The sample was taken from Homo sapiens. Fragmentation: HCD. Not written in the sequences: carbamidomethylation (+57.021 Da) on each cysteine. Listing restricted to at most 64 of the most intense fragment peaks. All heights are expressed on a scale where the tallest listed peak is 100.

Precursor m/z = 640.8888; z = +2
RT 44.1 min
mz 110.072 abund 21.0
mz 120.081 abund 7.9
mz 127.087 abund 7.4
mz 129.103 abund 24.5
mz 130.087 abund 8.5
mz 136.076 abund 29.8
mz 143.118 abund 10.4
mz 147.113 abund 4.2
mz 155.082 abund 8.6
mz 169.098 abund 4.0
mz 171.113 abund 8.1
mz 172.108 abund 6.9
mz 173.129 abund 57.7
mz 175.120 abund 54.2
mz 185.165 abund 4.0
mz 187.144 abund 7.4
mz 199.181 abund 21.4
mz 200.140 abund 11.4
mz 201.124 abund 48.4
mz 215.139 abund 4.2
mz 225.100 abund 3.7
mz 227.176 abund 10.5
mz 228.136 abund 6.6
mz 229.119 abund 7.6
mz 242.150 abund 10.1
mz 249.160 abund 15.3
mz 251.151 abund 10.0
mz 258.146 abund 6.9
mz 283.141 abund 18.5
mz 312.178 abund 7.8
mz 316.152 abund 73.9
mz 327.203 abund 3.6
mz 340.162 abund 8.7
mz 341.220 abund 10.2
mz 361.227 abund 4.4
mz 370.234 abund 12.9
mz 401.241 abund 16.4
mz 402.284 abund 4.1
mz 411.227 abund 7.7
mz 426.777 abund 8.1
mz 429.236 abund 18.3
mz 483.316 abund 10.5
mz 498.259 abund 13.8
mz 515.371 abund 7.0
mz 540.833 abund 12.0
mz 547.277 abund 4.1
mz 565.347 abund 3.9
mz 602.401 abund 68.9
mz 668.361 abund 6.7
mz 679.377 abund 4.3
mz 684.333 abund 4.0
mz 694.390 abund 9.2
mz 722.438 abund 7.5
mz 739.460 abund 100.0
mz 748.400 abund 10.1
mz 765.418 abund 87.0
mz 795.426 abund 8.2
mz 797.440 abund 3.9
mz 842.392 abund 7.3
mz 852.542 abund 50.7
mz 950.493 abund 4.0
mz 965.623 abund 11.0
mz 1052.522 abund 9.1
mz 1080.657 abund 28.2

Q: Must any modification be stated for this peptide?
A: No, none.

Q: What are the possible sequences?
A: {"SIDILHSIVKR": 0.99}

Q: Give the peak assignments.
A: 110.072 [immonium H]; 173.129 [a2]; 175.120 [y1]; 199.181 [int. IL-CO]; 201.124 [b2]; 225.100 [int. HS]; 227.176 [int. IL]; 229.119 [int. ID]; 251.151 [int. LH]; 316.152 [b3]; 361.227 [y6-H2O²⁺]; 370.234 [y6²⁺]; 401.241 [a4]; 402.284 [y3]; 411.227 [b4-H2O]; 426.777 [y7²⁺]; 429.236 [b4]; 483.316 [y8²⁺]; 515.371 [y4]; 540.833 [y9²⁺]; 602.401 [y5]; 679.377 [b6]; 722.438 [y6-NH3]; 739.460 [y6]; 748.400 [b7-H2O]; 852.542 [y7]; 965.623 [y8]; 1080.657 [y9]

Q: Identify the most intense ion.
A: m/z 739.460 is due to y6, that is, the last 6 residues (HSIVKR), charge 1+.

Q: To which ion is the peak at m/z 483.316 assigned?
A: Identity of m/z 483.316: y8²⁺ - the last 8 residues (ILHSIVKR), charge 2+.